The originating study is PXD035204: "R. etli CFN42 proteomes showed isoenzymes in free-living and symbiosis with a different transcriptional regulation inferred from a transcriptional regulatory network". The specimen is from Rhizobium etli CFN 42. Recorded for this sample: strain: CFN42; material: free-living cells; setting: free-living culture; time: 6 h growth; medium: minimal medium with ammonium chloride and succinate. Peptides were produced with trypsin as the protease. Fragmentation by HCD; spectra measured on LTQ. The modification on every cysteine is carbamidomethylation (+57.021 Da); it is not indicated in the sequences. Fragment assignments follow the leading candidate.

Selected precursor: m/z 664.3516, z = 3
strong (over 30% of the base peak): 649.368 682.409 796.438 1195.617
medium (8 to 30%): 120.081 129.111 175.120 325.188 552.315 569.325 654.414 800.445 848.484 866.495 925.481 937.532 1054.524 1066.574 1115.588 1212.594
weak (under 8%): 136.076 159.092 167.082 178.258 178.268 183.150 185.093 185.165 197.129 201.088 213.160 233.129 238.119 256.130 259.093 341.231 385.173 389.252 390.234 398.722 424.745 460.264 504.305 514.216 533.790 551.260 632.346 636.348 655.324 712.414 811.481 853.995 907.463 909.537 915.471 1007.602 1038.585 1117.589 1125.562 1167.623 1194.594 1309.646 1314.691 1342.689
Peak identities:
  175.12 y1 +R
  389.25 y3 +TL
  552.32 y4 +Y
  649.37 y5 +P
  325.19 y5^2
  796.44 y6 +F
  398.72 y6^2
  925.48 y7 +Q[Deamidated]
  1054.52 y8 +E
  1125.56 y9 +A
  1212.59 y10 +S
  1309.65 y11 +P
  655.32 y11^2
  341.23 b3 +AIR
  569.33 b5 +PM
  682.41 b6 +L
  390.23 b7^2 +P
  866.50 b8 +S
  937.53 b9 +A
  1066.57 b10 +E
  533.79 b10^2
  1195.62 b11 +Q[Deamidated]
  1342.69 b12 +F
  632.35 y5-17
  907.46 y7-18
  848.48 b8-18
  424.75 b8-18^2
  460.26 b9-18^2
  654.41 a6
  909.54 a9
  1038.59 a10
  1167.62 a11
  1314.69 a12
  167.08 PS-18 internal
  185.09 PS internal
  201.09 AE internal
  238.12 PSA-18 internal
  256.13 PSA internal
  259.09 EQ[Deamidated] internal
  385.17 PSAE internal
  514.22 PSAEQ[Deamidated] internal
  120.08 imm. F
  136.08 imm. Y
Ranking: {"AIRPMLPSAEQ[Deamidated]FPYTLR": "near certain"}
Theoretical neutral mass: 1990.0346 Da; Matched intensity: 84%; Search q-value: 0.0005; Observed mass: 1990.033 Da; Residues the ladder does not order: A1-R3, P4-M5, T15-L16